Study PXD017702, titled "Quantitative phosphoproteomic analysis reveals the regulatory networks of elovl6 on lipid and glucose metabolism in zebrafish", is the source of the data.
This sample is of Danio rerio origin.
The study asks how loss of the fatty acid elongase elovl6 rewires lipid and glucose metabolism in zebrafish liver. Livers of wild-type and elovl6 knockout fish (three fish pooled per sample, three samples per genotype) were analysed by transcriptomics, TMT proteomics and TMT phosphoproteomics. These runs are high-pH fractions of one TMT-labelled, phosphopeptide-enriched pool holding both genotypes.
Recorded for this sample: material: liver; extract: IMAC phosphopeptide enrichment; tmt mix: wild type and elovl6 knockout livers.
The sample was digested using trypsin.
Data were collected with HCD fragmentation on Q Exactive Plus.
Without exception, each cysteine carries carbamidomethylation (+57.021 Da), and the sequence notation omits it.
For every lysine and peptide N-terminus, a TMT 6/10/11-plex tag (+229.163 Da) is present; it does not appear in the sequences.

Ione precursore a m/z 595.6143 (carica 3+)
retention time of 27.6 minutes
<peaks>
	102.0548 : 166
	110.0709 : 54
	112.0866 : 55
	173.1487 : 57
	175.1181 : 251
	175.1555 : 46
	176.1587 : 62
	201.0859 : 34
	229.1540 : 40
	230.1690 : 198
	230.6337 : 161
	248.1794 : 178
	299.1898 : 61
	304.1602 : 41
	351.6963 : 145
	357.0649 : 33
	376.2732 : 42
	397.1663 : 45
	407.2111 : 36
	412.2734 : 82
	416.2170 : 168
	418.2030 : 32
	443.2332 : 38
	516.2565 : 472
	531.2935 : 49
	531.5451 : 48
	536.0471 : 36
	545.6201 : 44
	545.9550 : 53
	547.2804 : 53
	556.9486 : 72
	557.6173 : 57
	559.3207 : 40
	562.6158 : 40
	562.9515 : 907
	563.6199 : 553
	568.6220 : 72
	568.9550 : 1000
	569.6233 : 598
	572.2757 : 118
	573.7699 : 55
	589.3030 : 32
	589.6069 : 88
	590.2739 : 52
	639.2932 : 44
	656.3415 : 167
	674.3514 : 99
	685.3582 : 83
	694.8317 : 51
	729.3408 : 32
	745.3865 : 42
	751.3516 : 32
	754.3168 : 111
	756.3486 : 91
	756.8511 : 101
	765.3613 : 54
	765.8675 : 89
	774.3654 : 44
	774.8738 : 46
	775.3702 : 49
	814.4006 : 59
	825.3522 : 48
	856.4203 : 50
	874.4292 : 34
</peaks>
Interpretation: S[Phospho]IEDAEEIERER
Probability: 0.70
Not ruled out: S[Phospho]LEDAEEIERER (0.30)
What each peak is for the first candidate: E immonium 102.0548; R-17 immonium 112.0866; y1 175.1181; AE internal 201.0859; tag ion 230.1690; y3^2 230.6337; y2 304.1602; y5^2 351.6963; b1 397.1663; y6-18^2 407.2111; b2-98 412.2734; y6^2 416.2170; y3-17 443.2332; y8^2 516.2565; prec-98^3 562.9515; y4-17 572.2757; y9^2 573.7699; y4 589.3030; prec-18^3 589.6069; b3 639.2932; b4-98 656.3415; y5-17 685.3582; y11^2 694.8317; b4 754.3168; y6-17 814.4006; b5 825.3522; b6-98 856.4203